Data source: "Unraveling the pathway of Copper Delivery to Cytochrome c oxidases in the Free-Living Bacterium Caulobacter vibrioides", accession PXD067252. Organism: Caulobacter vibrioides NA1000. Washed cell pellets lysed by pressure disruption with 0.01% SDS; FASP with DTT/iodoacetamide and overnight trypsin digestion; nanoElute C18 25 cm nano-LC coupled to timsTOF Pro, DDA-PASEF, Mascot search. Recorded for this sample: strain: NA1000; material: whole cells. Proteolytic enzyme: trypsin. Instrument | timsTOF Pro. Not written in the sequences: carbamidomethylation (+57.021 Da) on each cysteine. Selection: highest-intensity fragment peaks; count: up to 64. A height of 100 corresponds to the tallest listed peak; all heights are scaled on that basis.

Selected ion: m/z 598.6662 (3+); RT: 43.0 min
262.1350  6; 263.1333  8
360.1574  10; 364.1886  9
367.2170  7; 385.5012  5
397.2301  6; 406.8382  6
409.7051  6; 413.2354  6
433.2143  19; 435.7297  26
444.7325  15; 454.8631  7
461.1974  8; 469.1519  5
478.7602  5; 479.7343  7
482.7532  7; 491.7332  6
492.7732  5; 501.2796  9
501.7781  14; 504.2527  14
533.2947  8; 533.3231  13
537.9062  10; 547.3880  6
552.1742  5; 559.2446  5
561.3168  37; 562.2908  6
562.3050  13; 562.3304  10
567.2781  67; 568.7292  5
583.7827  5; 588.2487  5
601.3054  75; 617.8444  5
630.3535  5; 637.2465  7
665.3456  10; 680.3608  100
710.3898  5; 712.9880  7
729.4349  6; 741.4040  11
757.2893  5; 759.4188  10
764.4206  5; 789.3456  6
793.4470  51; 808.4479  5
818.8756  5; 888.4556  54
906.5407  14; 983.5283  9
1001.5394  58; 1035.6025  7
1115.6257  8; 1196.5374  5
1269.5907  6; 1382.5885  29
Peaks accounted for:
| m/z | ion |
|---|---|
| 262.1350 | y2 +DK |
| 567.2781 | y5 +GTF |
| 680.3608 | y6 +I |
| 793.4470 | y7 +I |
| 397.2301 | y7^2+ |
| 906.5407 | y8 +L |
| 561.3168 | b5 |
| 759.4188 | b7 +PT |
| 888.4556 | b8 +E |
| 444.7325 | b8^2+ |
| 1001.5394 | b9 +L |
| 501.2796 | b9^2+ |
| 741.4040 | b7-18 |
| 435.7297 | b8-18^2+ |
| 983.5283 | b9-18 |
| 533.3231 | a5 |
Best candidate: YRGALPTELIIGTFDK, probability 90%
Modified residues: none; Matched intensity: 53%; Cleavages seen: 7 of 15; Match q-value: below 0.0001